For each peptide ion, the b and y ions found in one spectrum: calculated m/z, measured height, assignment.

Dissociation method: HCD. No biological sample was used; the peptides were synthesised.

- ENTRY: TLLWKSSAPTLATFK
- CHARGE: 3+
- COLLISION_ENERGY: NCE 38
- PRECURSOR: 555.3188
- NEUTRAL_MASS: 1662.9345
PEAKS
147.11 | 32% (y1)
215.14 | 100% (b2)
294.18 | 51% (y2)
328.22 | 18% (b3)
365.22 | 3% (b6^2+)
389.23 | 29% (y7^2+)
395.23 | 45% (y3)
466.27 | 64% (y4)
492.78 | 1% (b9^2+)
514.30 | 8% (b4)
575.83 | 17% (y11^2+)
579.35 | 41% (y5)
668.87 | 2% (y12^2+)
680.40 | 44% (y6)
725.41 | 1% (y13^2+)
729.43 | 5% (b6)
777.45 | 66% (y7)
816.46 | 3% (b7)
848.49 | 12% (y8)
887.50 | 5% (b8)
935.52 | 16% (y9)
984.55 | 1% (b9)
1022.55 | 53% (y10)
1150.65 | 19% (y11)

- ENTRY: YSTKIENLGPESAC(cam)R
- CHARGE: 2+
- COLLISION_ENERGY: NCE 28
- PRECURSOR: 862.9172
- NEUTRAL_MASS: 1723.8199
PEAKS
175.12 | 12% (y1)
480.25 | 18% (b4)
493.22 | 15% (y4)
593.33 | 25% (b5)
719.31 | 28% (y6)
722.37 | 52% (b6)
737.87 | 21% (y13^2+)
776.34 | 100% (y7)
889.42 | 20% (y8)
949.50 | 21% (b8)
1003.46 | 33% (y9)
1132.51 | 60% (y10)
1245.59 | 46% (y11)

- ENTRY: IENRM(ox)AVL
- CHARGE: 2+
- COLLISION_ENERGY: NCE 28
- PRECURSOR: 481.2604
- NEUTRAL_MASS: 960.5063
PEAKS
132.10 | 29% (y1)
231.17 | 15% (y2)
243.13 | 34% (b2)
257.14 | 1% (b4^2+)
330.66 | 15% (b5^2+)
357.18 | 4% (b3)
360.20 | 1% (y6^2+)
366.18 | 71% (b6^2+)
415.71 | 12% (b7^2+)
424.72 | 1% (y7^2+)
513.28 | 4% (b4)
605.34 | 4% (y5)
660.31 | 8% (b5)
719.39 | 52% (y6)
731.35 | 100% (b6)
830.42 | 54% (b7)
848.43 | 38% (y7)

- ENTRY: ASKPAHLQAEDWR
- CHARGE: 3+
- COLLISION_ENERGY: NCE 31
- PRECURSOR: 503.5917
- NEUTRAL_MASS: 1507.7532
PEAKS
159.08 | 5% (b2)
175.12 | 5% (y1)
228.13 | 1% (b5^2+)
287.17 | 1% (b3)
296.66 | 9% (b6^2+)
338.66 | 1% (y5^2+)
353.21 | 3% (b7^2+)
361.20 | 100% (y2)
384.22 | 1% (b4)
402.69 | 1% (y6^2+)
417.24 | 6% (b8^2+)
452.75 | 2% (b9^2+)
455.26 | 1% (b5)
459.23 | 1% (y7^2+)
476.23 | 4% (y3)
517.27 | 1% (b10^2+)
527.76 | 22% (y8^2+)
563.28 | 6% (y9^2+)
574.79 | 9% (b11^2+)
592.32 | 12% (b6)
605.27 | 6% (y4)
611.80 | 70% (y10^2+)
667.83 | 1% (b12^2+)
675.85 | 14% (y11^2+)
676.30 | 23% (y5)
705.40 | 3% (b7)
719.37 | 5% (y12^2+)
804.36 | 20% (y6)
833.46 | 1% (b8)
917.45 | 12% (y7)
1054.51 | 3% (y8)
1125.54 | 1% (y9)
1148.57 | 1% (b11)
1222.60 | 2% (y10)

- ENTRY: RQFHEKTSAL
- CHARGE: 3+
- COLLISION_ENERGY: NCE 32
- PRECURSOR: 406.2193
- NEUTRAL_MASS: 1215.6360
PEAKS
132.10 | 100% (y1)
203.14 | 13% (y2)
285.15 | 28% (b4^2+)
290.17 | 2% (y3)
349.67 | 29% (b5^2+)
391.22 | 5% (y4)
393.21 | 4% (y7^2+)
413.72 | 41% (b6^2+)
432.24 | 59% (b3)
464.24 | 22% (b7^2+)
507.76 | 20% (b8^2+)
519.31 | 5% (y5)
543.28 | 27% (b9^2+)
569.29 | 76% (b4)
648.36 | 7% (y6)
698.34 | 76% (b5)
826.43 | 13% (b6)

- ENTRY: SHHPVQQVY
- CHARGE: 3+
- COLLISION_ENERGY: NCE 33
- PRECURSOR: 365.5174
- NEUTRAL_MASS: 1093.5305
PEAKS
182.08 | 76% (y1)
225.10 | 33% (b2)
279.64 | 8% (b5^2+)
343.67 | 48% (b6^2+)
362.16 | 100% (b3)
407.70 | 11% (b7^2+)
459.21 | 6% (b4)
558.28 | 57% (b5)
686.34 | 24% (b6)

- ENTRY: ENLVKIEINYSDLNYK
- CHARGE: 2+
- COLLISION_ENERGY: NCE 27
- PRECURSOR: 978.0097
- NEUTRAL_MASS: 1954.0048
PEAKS
147.11 | 40% (y1)
244.09 | 34% (b2)
357.18 | 79% (b3)
456.25 | 34% (b4)
697.42 | 46% (b6)
750.39 | 61% (y12^2+)
902.43 | 43% (y7)
904.96 | 27% (b15^2+)
913.49 | 43% (y15^2+)
1016.47 | 68% (y8)
1129.55 | 39% (y9)
1258.59 | 100% (y10)
1371.68 | 69% (y11)
1499.77 | 67% (y12)

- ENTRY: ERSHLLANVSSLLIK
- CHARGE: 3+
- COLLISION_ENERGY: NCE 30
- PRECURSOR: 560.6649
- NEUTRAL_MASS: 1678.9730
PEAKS
147.11 | 21% (y1)
187.14 | 1% (y3^2+)
255.62 | 22% (b4^2+)
260.20 | 15% (y2)
286.15 | 1% (b2)
312.17 | 90% (b5^2+)
368.71 | 73% (b6^2+)
373.18 | 1% (b3)
373.28 | 7% (y3)
404.23 | 57% (b7^2+)
437.27 | 1% (y8^2+)
461.25 | 65% (b8^2+)
486.36 | 3% (y4)
510.24 | 100% (b4)
510.78 | 25% (b9^2+)
554.30 | 8% (b10^2+)
573.40 | 12% (y5)
597.81 | 7% (b11^2+)
623.33 | 62% (b5)
654.36 | 7% (b12^2+)
660.43 | 62% (y6)
710.90 | 5% (b13^2+)
736.41 | 12% (b6)
759.50 | 21% (y7)
767.44 | 2% (b14^2+)
807.45 | 11% (b7)
873.54 | 38% (y8)
921.49 | 10% (b8)
944.58 | 41% (y9)
1057.66 | 9% (y10)
1307.71 | 2% (b12)

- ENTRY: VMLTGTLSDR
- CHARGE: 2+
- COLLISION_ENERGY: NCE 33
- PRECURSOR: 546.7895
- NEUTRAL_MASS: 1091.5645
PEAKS
175.12 | 18% (y1)
231.12 | 68% (b2)
290.15 | 2% (y2)
344.20 | 8% (b3)
375.19 | 2% (y7^2+)
377.18 | 7% (y3)
431.74 | 2% (y8^2+)
445.25 | 3% (b4)
490.26 | 9% (y4)
497.26 | 1% (y9^2+)
502.27 | 1% (b5)
591.31 | 10% (y5)
648.33 | 57% (y6)
749.38 | 96% (y7)
803.43 | 1% (b8)
862.46 | 100% (y8)
993.50 | 13% (y9)

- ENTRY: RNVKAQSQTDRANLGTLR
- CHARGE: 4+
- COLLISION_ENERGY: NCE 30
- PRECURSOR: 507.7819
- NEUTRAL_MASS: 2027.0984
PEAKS
175.12 | 2% (y1)
249.66 | 1% (b4^2+)
271.15 | 1% (b2)
280.18 | 1% (y5^2+)
285.18 | 3% (b5^2+)
288.20 | 1% (y2)
337.20 | 1% (y6^2+)
349.21 | 1% (b6^2+)
370.22 | 6% (b3)
389.25 | 1% (y3)
392.72 | 1% (b7^2+)
428.90 | 1% (b11^3+)
446.27 | 3% (y4)
450.77 | 3% (y8^2+)
456.75 | 1% (b8^2+)
487.26 | 1% (y13^3+)
490.59 | 1% (b13^3+)
498.31 | 5% (b4)
508.29 | 100% (y9^2+)
510.94 | 1% (y14^3+)
528.29 | 1% (b14^3+)
547.29 | 1% (b15^3+)
553.64 | 1% (y15^3+)
558.81 | 9% (y10^2+)
564.79 | 1% (b10^2+)
569.35 | 2% (b5)
580.97 | 1% (b16^3+)
586.66 | 1% (y16^3+)
618.67 | 1% (b17^3+)
622.84 | 6% (y11^2+)
624.67 | 1% (y17^3+)
666.35 | 19% (y12^2+)
673.40 | 1% (y6)
697.41 | 1% (b6)
730.38 | 4% (y13^2+)
735.38 | 1% (b13^2+)
744.44 | 1% (y7)
765.90 | 4% (y14^2+)
820.43 | 1% (b15^2+)
829.95 | 1% (y15^2+)
870.96 | 1% (b16^2+)